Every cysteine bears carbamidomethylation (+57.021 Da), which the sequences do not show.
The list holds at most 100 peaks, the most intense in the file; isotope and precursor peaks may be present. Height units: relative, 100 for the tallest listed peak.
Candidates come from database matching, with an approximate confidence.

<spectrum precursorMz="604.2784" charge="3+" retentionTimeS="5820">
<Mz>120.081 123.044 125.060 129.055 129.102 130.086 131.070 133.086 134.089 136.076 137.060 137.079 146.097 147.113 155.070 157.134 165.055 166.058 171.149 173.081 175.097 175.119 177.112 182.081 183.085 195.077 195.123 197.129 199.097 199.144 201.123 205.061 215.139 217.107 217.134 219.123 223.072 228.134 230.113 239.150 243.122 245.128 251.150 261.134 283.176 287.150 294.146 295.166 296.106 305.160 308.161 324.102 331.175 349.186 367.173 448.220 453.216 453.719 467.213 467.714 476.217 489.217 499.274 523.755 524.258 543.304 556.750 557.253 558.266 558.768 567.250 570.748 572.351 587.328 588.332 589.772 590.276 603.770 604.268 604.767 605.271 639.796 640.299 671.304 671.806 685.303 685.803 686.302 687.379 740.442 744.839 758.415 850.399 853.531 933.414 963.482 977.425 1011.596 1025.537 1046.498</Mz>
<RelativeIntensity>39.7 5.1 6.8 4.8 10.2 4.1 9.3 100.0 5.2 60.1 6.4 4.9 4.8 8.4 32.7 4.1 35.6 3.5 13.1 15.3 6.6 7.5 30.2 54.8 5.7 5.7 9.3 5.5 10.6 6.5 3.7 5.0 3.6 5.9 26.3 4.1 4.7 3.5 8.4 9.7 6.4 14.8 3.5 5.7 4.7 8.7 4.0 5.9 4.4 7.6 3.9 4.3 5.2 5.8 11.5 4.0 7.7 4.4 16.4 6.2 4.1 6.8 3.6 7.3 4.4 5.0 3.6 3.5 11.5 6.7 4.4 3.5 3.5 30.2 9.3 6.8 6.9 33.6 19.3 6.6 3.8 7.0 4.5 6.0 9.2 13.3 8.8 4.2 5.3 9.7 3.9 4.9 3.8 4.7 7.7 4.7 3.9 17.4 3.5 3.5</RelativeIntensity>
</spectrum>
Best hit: TQHLSNDHICYFLY
Estimated confidence: very high
Monoisotopic mass: 1809.8145 Da
Precursor mass error: -0.6 ppm
Matched intensity: 26%
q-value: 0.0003
Protein match: Mitogen-activated protein kinase 1 (MAPK1, P28482)
Observed mass: 1809.813 Da
Specificity: one end was not made by the enzyme
Labelled peaks: y1 +Y 182.081 | y2 +L 295.166 | b2 +TQ 230.113 | b3 +H 367.173 | b8 933.414 | b8(2+) 467.213 | b9 +I 1046.498 | b9(2+) 523.755 | b11(2+) +CY 685.303 | y8-18(2+) 556.750 | immonium F 120.081 | immonium Y 136.076 | immonium Y M+1 137.079 | y1 M+1 183.085 | b8(2+) M+1 467.714 | b9(2+) M+1 524.258 | y8-18(2+) M+1 557.253 | b11(2+) M+1 685.803 | b11(2+) M+2 686.302

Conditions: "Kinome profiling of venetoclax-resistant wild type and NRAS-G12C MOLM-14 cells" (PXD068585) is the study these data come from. The sample analysed here came from Homo sapiens. The sample: strain: MOLM-14; material: cells; genotype: NRAS G12C; extract: multiplexed kinase inhibitor bead enrichment. Enzyme used for proteolysis: trypsin. Acquired on Q Exactive HF with HCD.